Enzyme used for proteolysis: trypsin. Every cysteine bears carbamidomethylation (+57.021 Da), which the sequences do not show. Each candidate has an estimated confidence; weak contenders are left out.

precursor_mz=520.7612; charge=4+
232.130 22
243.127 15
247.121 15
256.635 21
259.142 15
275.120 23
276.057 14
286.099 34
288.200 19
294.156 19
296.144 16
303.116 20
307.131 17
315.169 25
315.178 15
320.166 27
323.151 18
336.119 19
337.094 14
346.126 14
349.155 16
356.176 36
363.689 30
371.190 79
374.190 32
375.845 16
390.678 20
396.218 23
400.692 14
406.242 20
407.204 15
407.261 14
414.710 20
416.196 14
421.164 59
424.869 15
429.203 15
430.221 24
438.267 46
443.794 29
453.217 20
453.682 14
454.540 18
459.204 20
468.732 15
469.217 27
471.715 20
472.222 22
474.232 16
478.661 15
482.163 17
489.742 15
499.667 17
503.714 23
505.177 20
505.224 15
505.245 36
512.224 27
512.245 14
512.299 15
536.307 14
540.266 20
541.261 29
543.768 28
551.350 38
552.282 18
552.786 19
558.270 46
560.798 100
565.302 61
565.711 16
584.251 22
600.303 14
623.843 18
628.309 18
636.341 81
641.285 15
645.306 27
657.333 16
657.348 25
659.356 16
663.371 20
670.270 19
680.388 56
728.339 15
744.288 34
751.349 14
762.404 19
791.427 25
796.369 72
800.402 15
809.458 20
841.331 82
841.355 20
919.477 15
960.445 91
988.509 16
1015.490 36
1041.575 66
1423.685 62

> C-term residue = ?
K (lysine).

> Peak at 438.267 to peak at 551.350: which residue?
A gap of 113.083 fits leucine or isoleucine (L/I), residue mass 113.084.

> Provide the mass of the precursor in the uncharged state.
The m/z less the proton mass (1.00728), all multiplied by 4, is 2079.016 Da.

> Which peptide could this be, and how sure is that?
{"VHHPSVSTDPSQQELYKK": "confident, 99%"}

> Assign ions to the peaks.
y3 438.27
y4 551.35
y5 680.39
y9 2+ 560.80
y12 1423.69
b3 374.19
b5 558.27
b6 657.35
b9 960.45
b12 3+ 424.87
b17 3+ 645.31
y5-NH3 663.37
y6-NH3 791.43
y6-NH3 2+ 396.22
y7-NH3 919.48
y9-NH3 2+ 552.28
b3-H2O 356.18
b5-H2O 540.27
b6-H2O 2+ 320.17
b7-H2O 2+ 363.69
b9-H2O 2+ 471.72
internal QEL 371.19
internal HHPS 459.20
b9-H2O 2+ M+1 472.22
y9-NH3 2+ M+1 552.79

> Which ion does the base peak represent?
m/z 560.798 represents y9 2+, namely the last 9 residues (PSQQELYKK), charge 2+.

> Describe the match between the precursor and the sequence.
The error is -11.0 ppm, given a calculated m/z of 520.7669.

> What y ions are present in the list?
y3, y4, y5, y9 and y12.